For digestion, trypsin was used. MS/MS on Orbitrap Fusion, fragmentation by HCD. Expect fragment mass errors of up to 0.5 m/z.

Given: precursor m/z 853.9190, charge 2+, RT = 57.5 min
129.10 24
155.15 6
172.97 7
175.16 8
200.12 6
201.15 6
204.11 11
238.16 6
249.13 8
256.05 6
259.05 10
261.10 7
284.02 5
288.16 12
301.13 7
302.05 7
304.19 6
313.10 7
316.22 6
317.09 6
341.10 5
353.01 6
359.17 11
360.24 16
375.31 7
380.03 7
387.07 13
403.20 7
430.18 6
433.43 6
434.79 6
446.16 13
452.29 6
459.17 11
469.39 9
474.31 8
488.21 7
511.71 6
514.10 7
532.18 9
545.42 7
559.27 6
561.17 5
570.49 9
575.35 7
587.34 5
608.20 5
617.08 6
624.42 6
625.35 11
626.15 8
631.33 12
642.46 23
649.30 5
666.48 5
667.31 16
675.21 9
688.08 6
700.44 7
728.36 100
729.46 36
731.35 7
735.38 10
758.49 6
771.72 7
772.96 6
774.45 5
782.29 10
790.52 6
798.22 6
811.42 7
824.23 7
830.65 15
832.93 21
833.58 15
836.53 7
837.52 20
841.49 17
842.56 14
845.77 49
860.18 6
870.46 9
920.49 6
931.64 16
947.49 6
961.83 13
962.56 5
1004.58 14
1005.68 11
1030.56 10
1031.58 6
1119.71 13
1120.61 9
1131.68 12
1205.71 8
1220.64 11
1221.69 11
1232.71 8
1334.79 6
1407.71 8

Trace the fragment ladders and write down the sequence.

From precursor m/z 853.9190 and charge 2+, the neutral mass comes to 1705.823 Da.

In the y series, reading runs from the C-terminus and begins at water plus a proton (19.018):
y1 175.16: +156.14 = R
y2 304.19: +129.03 = E
y4 532.18: +227.99 = perhaps D + L/I, or E + V, or M + P, or N + N (order unknown)
y5 631.33: +99.15 = V
y6 728.36: +97.03 = P
y7 841.49: +113.13 = L/I
y8 1004.58: +163.09 = Y
y9 1119.71: +115.13 = D
y10 1220.64: +100.93 = T
Delta (MH+ - last y): 486.19 = an unread stretch

b series (read from the N-terminus; start 1.007, a proton):
b? 129.10: +128.09 = perhaps K/Q, or A + G (order unknown)
b? 200.12: +71.02 = A
b? 301.13: +101.01 = T

From b 301.13, y 1220.64 and the neutral mass: 186.07 = perhaps W, or A + D, or E + G, or S + V (order unknown)

These singly charged ions give only part of the sequence: <128.09>AT<186.07>TDYLPV<227.99>ER. Mass does not tell L from I, so L stands for either.

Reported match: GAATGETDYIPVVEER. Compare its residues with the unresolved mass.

GA accounts for the 128.09 gap (calc. 128.059).
GE accounts for the 186.07 gap (calc. 186.064).
VE accounts for the 227.99 gap (calc. 228.111).
Calculated mass 1705.816 Da; observed 1705.823 Da.

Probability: 99%
Peaks accounted for: y1 175.16, y2 304.19, y4 532.18, y5 631.33, y6 728.36, y7 841.49, y8 1004.58, y9 1119.71, y10 1220.64, b2 129.10, b3 200.12, b4 301.13, a6 459.17, precursor-17^2+ 845.77, y6 13C 729.46, y8 13C 1005.68, y9 13C 1120.61